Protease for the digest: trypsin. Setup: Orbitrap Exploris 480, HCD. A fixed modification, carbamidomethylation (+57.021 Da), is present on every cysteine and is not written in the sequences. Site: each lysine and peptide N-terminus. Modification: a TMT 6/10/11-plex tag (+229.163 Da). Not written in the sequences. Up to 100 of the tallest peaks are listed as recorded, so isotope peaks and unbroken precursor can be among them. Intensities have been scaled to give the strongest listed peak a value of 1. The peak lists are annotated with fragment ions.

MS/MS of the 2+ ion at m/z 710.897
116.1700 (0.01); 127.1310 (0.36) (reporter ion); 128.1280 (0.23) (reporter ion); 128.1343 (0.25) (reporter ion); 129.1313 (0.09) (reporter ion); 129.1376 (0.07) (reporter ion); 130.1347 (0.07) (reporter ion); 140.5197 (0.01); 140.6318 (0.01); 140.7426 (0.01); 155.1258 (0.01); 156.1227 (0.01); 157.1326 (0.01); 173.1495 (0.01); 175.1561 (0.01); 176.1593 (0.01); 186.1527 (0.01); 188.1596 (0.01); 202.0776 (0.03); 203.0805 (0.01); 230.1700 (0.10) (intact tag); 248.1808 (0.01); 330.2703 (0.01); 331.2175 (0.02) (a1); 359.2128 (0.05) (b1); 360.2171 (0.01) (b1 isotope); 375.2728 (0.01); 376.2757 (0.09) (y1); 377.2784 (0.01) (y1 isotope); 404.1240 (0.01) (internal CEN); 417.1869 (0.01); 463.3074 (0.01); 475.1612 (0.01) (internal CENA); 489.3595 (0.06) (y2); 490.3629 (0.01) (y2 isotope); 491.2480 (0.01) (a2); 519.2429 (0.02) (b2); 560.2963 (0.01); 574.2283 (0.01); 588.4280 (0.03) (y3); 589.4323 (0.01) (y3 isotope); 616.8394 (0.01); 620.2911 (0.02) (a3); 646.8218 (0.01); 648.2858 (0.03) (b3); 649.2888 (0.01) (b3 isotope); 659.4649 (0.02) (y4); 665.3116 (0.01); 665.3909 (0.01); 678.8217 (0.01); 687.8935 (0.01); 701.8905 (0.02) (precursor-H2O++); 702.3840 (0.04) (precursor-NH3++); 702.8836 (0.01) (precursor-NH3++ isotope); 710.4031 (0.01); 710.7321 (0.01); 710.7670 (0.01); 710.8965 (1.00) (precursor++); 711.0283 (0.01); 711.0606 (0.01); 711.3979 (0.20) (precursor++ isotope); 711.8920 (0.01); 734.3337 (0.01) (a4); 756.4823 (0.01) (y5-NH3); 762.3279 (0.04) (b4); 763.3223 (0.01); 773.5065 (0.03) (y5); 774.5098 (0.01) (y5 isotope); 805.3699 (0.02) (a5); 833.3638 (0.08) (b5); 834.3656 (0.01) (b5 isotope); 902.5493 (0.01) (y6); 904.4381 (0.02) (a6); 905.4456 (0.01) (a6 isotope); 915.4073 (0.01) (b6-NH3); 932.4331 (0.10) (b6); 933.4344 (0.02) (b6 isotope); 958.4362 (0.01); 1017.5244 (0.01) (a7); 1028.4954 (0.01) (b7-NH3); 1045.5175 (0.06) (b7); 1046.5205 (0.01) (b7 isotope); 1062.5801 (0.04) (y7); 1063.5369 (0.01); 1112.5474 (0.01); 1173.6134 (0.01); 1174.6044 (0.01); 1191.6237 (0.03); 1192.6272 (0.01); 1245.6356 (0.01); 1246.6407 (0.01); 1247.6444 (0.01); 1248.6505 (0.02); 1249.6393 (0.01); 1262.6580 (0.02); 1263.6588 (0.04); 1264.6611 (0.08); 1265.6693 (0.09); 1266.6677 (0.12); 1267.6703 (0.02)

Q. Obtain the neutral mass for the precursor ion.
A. It comes to 1419.779 Da, via (m/z − 1.00728) × 2.

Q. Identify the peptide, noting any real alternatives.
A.
1. ECENAVIK | 0.99

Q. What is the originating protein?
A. Aldo/keto reductase (EU348_11610, A0A411DNB4, Chryseobacterium indologenes), residues 35 to 42; it is shared, with other genes numbering 3.

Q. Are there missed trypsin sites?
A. No, none.